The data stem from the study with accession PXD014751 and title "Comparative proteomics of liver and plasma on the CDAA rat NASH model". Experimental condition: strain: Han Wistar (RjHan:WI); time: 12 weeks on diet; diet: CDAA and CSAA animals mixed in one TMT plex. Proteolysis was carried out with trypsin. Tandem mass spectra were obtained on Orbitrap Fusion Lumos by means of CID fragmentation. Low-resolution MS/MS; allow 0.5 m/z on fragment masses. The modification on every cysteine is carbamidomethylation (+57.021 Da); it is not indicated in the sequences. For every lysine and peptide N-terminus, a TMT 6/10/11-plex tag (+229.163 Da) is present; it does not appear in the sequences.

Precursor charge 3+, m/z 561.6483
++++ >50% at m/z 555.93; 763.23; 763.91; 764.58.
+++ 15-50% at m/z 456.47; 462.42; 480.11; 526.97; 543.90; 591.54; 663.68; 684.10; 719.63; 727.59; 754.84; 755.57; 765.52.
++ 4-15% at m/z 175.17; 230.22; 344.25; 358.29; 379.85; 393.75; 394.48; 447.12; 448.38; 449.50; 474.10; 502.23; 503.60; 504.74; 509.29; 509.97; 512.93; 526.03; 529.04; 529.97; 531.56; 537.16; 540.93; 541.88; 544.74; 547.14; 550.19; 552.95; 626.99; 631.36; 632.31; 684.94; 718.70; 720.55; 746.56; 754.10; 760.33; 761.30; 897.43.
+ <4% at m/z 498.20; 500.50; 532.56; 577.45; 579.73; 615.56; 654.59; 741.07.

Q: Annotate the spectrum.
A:
y1 +R	175.17
y5	502.23
y6 +E	631.36
y7 +E	760.33
y8 +H	897.43
y10²⁺ +KA	663.68
b1 +Q	358.29
b3²⁺ +KA	393.75
b4²⁺ +H	462.42
b5²⁺ +E	526.97
b6²⁺ +E	591.54
b7²⁺ +A	626.99
b8²⁺ +N	684.10
b8³⁺	456.47
b9²⁺ +A	719.63
b9³⁺	480.11
b10²⁺ +A	754.84
p-H2O³⁺	555.93
y6+i	632.31
y7+i	761.30

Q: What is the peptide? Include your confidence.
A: QKAHEEANAAR [high]

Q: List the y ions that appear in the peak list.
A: y1, y5, y6, y7, y8 and y10.

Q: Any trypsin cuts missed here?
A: Total missed: 1 (after K2).

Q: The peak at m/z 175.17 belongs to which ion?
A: m/z 175.17 is labelled y1, which refers to the last residue (R), charge 1+.

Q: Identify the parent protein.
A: U4/U6 small nuclear ribonucleoprotein Prp3 (Prpf3, A0A8I6GK69), residues 508 to 518 (other genes whose proteins hold it: 1).